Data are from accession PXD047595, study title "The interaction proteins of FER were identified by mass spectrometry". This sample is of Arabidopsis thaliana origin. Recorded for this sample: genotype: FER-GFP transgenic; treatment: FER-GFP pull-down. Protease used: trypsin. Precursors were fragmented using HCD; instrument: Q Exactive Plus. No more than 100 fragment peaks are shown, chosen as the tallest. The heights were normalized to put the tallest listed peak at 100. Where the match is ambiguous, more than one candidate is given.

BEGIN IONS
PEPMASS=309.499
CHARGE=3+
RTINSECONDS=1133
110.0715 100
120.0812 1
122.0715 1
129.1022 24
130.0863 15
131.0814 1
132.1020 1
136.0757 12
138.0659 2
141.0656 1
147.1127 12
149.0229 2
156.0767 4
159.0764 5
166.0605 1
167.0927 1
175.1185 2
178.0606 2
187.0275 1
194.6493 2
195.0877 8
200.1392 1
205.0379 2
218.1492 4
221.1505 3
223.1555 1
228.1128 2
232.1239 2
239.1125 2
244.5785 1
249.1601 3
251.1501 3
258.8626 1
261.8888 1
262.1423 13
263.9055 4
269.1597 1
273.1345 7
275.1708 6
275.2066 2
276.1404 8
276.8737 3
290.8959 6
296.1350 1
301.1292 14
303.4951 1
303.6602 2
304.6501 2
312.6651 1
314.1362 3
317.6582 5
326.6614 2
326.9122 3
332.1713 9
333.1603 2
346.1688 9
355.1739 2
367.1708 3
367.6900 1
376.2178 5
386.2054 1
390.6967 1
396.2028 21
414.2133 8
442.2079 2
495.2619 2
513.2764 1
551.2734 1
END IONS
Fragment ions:
  147.1127 y(1) +K
  218.1492 y(2) +A
  275.1708 y(3) +G
  376.2178 y(4) +T
  513.2764 y(5) +H
  301.1292 b(2) +HY
  414.2133 b(3) +L
  551.2734 b(4) +H
  276.1404 b(4)(2+)
  326.6614 b(5)(2+) +T
  355.1739 b(6)(2+) +G
  390.6967 b(7)(2+) +A
  129.1022 y(1)-H2O
  130.0863 y(1)-NH3
  200.1392 y(2)-H2O
  495.2619 y(5)-H2O
  386.2054 y(7)-H2O(2+)
  396.2028 b(3)-H2O
  317.6582 b(5)-H2O(2+)
  346.1688 b(6)-H2O(2+)
  273.1345 a(2)
  303.4951 p-H2O(3+)
  131.0814 internal TG-CO
  141.0656 internal TG-H2O
  159.0764 internal TG
  223.1555 internal LH-CO
  239.1125 internal HT
  251.1501 internal LH
  296.1350 internal HTG
  367.1708 internal HTGA
  110.0715 H immonium
  136.0757 Y immonium
Leading candidate: HYLHTGAK (confidence 99%)
Modified residues: none
Elemental formula: C42H63N13O11
Explained intensity: 75%
Neutral mass: 925.475 Da
Peptide ends: one end was not made by the enzyme
Stretches of unproven order: H1-Y2